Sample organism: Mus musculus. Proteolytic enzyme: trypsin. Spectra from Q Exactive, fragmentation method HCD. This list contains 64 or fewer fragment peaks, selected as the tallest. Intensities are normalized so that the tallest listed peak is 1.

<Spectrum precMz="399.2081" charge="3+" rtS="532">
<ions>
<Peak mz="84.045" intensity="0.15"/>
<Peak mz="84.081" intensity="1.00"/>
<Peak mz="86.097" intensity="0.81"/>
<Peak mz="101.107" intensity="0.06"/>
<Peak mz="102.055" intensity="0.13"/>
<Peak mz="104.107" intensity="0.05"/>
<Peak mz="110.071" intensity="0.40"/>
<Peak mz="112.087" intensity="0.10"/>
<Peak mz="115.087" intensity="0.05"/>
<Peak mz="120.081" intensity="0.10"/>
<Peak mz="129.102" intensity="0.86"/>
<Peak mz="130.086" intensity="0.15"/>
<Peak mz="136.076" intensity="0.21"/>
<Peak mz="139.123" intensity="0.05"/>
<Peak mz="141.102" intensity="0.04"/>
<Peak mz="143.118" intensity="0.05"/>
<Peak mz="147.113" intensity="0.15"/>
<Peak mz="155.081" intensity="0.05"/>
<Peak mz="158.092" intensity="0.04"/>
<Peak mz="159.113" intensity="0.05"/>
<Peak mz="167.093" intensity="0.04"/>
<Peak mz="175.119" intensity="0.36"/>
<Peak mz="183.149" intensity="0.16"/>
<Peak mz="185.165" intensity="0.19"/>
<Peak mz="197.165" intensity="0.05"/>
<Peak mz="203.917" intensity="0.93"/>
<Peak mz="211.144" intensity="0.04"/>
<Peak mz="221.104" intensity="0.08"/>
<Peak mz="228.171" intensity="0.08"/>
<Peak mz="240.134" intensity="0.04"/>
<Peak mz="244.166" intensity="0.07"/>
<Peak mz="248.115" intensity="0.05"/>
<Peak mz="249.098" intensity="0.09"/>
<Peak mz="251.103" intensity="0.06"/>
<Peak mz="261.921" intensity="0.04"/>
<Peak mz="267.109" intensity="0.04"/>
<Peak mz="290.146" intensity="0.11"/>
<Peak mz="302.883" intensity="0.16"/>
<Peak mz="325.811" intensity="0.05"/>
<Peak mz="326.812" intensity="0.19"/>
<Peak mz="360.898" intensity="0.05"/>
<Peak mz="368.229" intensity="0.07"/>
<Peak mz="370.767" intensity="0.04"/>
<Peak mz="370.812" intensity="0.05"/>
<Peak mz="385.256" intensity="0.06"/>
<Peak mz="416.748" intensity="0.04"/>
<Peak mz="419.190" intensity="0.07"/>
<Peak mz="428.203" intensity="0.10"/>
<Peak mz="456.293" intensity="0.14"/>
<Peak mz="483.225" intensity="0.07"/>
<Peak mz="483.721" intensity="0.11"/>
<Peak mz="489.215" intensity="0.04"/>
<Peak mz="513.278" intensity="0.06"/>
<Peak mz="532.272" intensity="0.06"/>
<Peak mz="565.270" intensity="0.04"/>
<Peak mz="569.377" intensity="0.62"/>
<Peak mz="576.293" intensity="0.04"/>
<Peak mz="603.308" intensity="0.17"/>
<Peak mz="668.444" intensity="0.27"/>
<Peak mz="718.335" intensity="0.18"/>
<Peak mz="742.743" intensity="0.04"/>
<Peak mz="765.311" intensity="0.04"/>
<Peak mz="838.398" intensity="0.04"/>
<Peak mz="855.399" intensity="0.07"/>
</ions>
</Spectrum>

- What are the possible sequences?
  VIQHN[+0.9840]ALEDR, probability 99%

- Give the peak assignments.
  {"Imm-E-H2O": 84.045, "Imm-L/I": 86.097, "Imm-E": 102.055, "Imm-H": 110.071, "Imm-R-NH3": 112.087, "y(1)-NH3": 158.092, "y(1)": 175.119, "a(2)": 185.165, "y(2)": 290.146, "y(3)": 419.190, "y(7)²⁺": 428.203, "y(8)-H2O²⁺": 483.225, "y(8)-NH3²⁺": 483.721, "y(4)": 532.272, "y(5)": 603.308, "y(6)": 718.335, "y(7)": 855.399}

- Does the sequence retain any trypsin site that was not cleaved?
  The peptide contains none.

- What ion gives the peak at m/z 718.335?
  m/z 718.335 is assigned as y(6), that is, the last 6 residues (NALEDR), charge 1+.

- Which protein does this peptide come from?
  Dynamin-like GTPase OPA1, mitochondrial (Opa1, P58281), residues 724 to 733 (not unique: other genes encoding it, 1).

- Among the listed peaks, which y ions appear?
  y1, y2, y3, y4, y5, y6 and y7.